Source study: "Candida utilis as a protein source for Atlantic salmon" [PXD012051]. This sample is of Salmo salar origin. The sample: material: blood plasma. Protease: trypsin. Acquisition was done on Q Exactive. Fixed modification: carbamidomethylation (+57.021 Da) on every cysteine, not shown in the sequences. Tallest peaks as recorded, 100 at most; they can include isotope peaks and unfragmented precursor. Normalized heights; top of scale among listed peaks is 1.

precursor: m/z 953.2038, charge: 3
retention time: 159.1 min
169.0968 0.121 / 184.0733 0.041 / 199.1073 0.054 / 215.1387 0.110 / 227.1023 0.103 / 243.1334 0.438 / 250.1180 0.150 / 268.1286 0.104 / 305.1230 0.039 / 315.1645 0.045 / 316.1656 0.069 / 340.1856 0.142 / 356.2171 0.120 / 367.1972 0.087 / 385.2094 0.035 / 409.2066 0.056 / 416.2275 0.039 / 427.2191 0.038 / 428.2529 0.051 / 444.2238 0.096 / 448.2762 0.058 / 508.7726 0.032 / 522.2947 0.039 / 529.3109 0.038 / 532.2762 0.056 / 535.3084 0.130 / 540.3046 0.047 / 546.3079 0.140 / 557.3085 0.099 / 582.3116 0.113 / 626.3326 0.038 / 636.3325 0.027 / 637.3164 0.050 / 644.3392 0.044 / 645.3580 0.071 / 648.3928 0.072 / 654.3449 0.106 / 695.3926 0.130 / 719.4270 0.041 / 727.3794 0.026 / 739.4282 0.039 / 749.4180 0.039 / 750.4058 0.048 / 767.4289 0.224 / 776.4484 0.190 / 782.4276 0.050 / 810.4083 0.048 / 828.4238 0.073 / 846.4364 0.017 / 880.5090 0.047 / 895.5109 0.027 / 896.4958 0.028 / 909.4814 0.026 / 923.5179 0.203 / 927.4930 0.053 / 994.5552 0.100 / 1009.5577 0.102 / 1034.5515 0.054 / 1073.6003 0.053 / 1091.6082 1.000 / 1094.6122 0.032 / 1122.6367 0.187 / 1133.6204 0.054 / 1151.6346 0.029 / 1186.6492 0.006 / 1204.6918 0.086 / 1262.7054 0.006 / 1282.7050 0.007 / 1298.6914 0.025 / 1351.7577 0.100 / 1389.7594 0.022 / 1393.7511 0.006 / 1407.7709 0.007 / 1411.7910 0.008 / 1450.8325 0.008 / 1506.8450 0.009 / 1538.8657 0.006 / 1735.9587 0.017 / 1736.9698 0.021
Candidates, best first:
  IEIPEISLNLPTSVFIPAFGALSTTVK, 99%
Mods: none
Elemental formula: C134H217N29O39
Calculated monoisotopic mass: 2856.5888 Da
Cleavages seen: 19 of 26
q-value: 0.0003
Protein: Apolipoprotein B-100 (apoba, A0A1S3SQ44)
Measured neutral mass: 2856.590 Da
What each peak is: 169.10 int(PA), 199.11 int(PT), 215.14 a2, 227.10 int(PE), 243.13 b2, 315.16 int(SLN), 316.17 int(PAF), 340.19 int(EIP), 356.22 b3, 385.21 int(PTSV), 427.22 int(PEIS), 428.25 int(ISLN), 444.22 int(PAFGA), 448.28 y4, 532.28 int(PTSVF), 535.31 y5, 540.30 int(PEISL), 546.31 y11^2, 557.31 int(PAFGAL), 582.31 b5, 645.36 int(PTSVFI), 648.39 y6, 654.34 int(PEISLN), 695.39 b6, 719.43 y7, 776.45 y8, 782.43 b7, 895.51 b8, 923.52 y9, 994.56 y10, 1009.56 b9, 1073.60 y11-18, 1091.61 y11, 1122.64 b10, 1204.69 y12, 1351.76 y13, 1389.76 b13-18, 1407.77 b13, 1450.83 y14, 1506.85 b14, 1735.96 y17, 1736.97 y17 isotope